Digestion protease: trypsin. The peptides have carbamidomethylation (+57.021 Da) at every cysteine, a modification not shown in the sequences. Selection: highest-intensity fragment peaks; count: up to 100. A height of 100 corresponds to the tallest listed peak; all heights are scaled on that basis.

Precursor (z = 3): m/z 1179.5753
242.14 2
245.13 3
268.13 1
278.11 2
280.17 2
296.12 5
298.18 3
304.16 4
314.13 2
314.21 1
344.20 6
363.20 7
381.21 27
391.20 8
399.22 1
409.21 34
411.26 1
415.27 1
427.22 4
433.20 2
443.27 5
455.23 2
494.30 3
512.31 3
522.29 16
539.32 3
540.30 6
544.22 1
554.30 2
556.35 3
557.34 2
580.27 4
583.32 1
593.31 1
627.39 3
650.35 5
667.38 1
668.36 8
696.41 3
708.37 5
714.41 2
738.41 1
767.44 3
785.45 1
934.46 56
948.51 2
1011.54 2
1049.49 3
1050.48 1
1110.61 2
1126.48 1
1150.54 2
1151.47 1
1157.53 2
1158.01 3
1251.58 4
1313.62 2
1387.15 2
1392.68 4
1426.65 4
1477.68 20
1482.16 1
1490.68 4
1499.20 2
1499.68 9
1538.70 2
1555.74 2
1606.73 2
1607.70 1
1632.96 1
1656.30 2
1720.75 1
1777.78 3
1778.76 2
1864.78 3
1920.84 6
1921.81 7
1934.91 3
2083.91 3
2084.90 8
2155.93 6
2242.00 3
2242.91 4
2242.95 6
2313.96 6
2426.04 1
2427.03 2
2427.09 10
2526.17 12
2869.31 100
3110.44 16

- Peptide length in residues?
  Length: 32 residues.

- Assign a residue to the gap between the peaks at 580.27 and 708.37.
  It works out to 128.10, which fits lysine (K) (residue mass 128.09).

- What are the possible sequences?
  EPSILQPFVVLASAYGSGNEPETTDPEKFEER
Match confidence: 99%

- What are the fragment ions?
  int PF 245.13, int PSI-H2O 280.17, b3-H2O+ 296.12, int PSI 298.18, y2+ 304.16, b3+ 314.13, int SIL 314.21, int PFV 344.20, a4+ 399.22, b4-H2O+ 409.21, int PSIL 411.26, b4+ 427.22, y3+ 433.20, int PFVV 443.27, a5+ 512.31, b5-H2O+ 522.29, int PSILQ 539.32, b5+ 540.30, int PETTD 544.22, int PFVVL 556.35, y4+ 580.27, int PFVVLA 627.39, b6-H2O+ 650.35, b6+ 668.36, y5+ 708.37, y7+ 934.46, b9+ 1011.54, y8+ 1049.49, b10+ 1110.61, y9+ 1150.54, y21++ 1157.53, y10+ 1251.58, y26-NH3++ 1426.65, y12+ 1477.68, y27-NH3++ 1490.68, y27++ 1499.20, y28++ 1555.74, y13+ 1606.73, y14+ 1720.75, y15+ 1777.78, y17+ 1921.81, y18+ 2084.90, y19+ 2155.93, y20+ 2242.95, y21+ 2313.96, y22+ 2427.09, y23+ 2526.17, y26+ 2869.31, y28+ 3110.44

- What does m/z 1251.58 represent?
  mz=1251.58; ion=y10+; description=the last 10 residues (TTDPEKFEER), charge 1+

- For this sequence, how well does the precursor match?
  The deviation from the calculated m/z of 1179.5738 is +1.3 ppm.